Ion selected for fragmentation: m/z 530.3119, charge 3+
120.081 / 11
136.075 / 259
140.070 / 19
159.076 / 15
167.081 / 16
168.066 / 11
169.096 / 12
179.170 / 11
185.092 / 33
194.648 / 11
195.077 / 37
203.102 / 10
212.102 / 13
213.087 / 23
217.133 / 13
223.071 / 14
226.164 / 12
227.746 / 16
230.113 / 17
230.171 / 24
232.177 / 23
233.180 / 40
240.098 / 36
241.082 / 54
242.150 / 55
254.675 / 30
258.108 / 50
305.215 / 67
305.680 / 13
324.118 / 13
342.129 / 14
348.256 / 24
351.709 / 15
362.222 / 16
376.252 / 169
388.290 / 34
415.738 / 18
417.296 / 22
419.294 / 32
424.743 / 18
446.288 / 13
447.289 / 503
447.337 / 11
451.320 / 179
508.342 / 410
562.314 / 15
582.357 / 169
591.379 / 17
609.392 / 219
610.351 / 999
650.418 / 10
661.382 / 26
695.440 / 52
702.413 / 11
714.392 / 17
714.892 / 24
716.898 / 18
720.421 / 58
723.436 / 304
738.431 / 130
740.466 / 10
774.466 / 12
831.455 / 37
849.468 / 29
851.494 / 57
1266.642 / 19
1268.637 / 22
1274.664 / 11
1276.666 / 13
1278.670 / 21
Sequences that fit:
1. (+304.21)-AAYLQETGK(+304.21) (0.99)
Formula: C59[13C]14H119N13[15N]4O21 | Monoisotopic mass: 1587.9118 Da | Precursor mass error: +1.3 ppm | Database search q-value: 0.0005 | From protein: Annexin A1 (ANXA1, P04083) | Taxon: Homo sapiens | Neutral mass: 1587.914 Da | Order not shown by the fragments: none
Marked peaks:
  451.320 y(1)
  226.164 y(1) 2+
  508.342 y(2)
  254.675 y(2) 2+
  609.392 y(3)
  738.431 y(4)
  376.252 b(1)
  447.289 b(2)
  610.351 b(3)
  723.436 b(4)
  851.494 b(5)
  591.379 y(3)-H2O
  720.421 y(4)-H2O
  849.468 y(5)-NH3
  424.743 y(5)-H2O 2+
  348.256 a(1)
  419.294 a(2)
  582.357 a(3)
  695.440 a(4)
  159.076 int. TG
  230.113 int. QE-CO
  240.098 int. QE-H2O
  242.150 int. LQ
  258.108 int. QE
  136.075 immonium Y
  305.215 whole tag

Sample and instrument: Sample: Homo sapiens. Recorded for this sample: material: cells. The digestion used trypsin. Ion dissociation was performed by HCD.